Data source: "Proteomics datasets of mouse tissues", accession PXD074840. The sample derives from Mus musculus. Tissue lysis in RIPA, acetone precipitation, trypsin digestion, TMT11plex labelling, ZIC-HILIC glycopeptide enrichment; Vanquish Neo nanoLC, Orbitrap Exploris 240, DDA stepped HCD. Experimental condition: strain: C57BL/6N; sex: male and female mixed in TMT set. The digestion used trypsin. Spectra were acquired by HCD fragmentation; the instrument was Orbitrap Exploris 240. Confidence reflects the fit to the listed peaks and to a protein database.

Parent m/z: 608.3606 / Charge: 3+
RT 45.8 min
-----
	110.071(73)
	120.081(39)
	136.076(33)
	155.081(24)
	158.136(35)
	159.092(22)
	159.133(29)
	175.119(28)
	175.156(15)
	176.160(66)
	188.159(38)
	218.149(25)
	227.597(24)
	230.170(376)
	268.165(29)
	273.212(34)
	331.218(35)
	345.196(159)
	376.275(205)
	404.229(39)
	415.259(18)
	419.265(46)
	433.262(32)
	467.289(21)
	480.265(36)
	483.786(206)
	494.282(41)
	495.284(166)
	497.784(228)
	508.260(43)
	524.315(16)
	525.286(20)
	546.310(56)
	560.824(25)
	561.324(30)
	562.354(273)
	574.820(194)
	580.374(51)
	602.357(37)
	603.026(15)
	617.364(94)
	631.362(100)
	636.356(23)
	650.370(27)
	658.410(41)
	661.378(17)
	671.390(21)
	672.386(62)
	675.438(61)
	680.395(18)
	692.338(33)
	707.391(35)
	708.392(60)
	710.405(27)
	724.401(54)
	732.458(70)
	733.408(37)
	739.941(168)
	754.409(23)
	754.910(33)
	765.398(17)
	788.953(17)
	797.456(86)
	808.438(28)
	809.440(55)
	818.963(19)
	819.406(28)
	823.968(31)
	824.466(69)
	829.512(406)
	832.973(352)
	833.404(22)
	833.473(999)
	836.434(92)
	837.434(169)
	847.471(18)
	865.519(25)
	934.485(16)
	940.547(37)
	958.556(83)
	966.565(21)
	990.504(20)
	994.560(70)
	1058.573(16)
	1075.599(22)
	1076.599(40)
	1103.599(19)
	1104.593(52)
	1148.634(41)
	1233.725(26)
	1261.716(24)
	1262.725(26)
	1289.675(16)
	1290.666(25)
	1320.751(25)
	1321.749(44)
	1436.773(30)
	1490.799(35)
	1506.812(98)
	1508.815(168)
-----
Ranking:
- [TMT6plex]-DYK[TMT6plex]EPGIWK[TMT6plex], 99%
Modified residues: a TMT 6/10/11-plex tag on the N-terminus, a TMT 6/10/11-plex tag on K3 and a TMT 6/10/11-plex tag on K9
Formula: C78[13C]12H138N15[15N]3O21
Monoisotopic mass: 1822.0598 Da
Explained intensity: 42%
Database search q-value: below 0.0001
Organism: Mus musculus
Assigned peaks: 829.512 y5 | 230.170 tag ion | 562.354 y2 | 497.784 b4++ | 376.275 y1 | 574.820 b6++ | 739.941 y8++ | 345.196 b1 | 631.362 b7++ | 958.556 y6 | 732.458 y4 | 994.560 b4 | 675.438 y3 | 546.310 b5++ | 724.401 b8++ | 508.260 b2 | 658.410 y7++ | 1148.634 b6 | 602.357 prec-H2O+++ | 940.547 y6-H2O | 480.265 a2 | 136.076 immonium Y | 433.262 b3++ | 268.165 int. PGI | 650.370 int. YK[TMT6plex]E | 1233.725 a7 | 1262.725 b7 13C | 865.519 b3 | 1261.716 b7 | 159.092 immonium W | 966.565 a4 | 415.259 y5++